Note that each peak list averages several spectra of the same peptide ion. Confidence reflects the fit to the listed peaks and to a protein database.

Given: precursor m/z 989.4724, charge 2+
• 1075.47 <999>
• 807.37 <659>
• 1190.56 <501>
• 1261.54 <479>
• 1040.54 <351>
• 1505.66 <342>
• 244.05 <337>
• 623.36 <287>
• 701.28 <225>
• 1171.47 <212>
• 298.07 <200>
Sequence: ILVFDEADHMLAEDGFR
P(correct): 90%
Modified residues: none
Chemical formula: C88H132N22O28S
Calculated mass: 1976.9302 Da
Bond coverage: 7 of 16
Fragment assignments: a3 (298.07) | y5 (623.36) | y7 (807.37) | b9 (1040.54) | y9 (1075.47) | b10 (1171.47) | y10 (1190.56) | y11 (1261.54) | y13 (1505.66)

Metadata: Origin (species): Zea mays. Fragmentation = HCD. The fragment scans are low resolution (about ±0.5 m/z).